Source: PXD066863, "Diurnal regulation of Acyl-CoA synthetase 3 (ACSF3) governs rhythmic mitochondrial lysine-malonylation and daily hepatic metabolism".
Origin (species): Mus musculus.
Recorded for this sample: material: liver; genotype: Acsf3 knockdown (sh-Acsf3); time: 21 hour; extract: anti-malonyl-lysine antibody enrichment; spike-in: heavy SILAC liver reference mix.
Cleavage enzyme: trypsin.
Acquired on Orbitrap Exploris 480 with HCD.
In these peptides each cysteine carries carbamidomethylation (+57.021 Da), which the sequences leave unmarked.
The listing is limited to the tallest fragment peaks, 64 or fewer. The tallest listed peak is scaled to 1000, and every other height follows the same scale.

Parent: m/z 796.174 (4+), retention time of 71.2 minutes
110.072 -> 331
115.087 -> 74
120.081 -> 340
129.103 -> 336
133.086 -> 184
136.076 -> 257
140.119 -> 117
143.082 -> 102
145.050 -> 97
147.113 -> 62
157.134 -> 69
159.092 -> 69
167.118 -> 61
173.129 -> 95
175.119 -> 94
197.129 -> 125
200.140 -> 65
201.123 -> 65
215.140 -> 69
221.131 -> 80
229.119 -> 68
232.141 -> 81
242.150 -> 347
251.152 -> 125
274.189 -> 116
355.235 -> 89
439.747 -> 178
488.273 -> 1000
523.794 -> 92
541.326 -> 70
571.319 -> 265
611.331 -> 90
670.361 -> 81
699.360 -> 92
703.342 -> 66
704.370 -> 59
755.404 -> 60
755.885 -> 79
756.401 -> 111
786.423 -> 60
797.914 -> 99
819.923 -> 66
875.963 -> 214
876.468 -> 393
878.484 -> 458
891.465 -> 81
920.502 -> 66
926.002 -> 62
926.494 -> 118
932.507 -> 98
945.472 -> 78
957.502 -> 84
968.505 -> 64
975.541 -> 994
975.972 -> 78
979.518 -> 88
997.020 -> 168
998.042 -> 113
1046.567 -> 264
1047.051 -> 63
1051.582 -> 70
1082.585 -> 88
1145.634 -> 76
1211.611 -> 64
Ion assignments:
175.12: y1
274.19: y2
611.33: y5
945.47: y16++
143.08: b2
242.15: b3
355.24: b4
670.36: b6
920.50: b8
1145.63: b10
875.96: b15++
932.51: b16++
997.02: b17++
1046.57: b18++
786.42: b21+++
115.09: a2
110.07: imm. H
120.08: imm. F
159.09: imm. W
876.47: b15++ isotope
Assignment: AAVLWELHKPFTIEDIEVAPPK[Malonyl]AHEVR (confident, 99%)
Formula: C147H225N37O42
Bonds covered: 15 of 26
Organism: Mus musculus
Order not fixed by the main ion series: W5-E6, L7-H8, K9-P10, T12-D15, A19-P21, A23-E25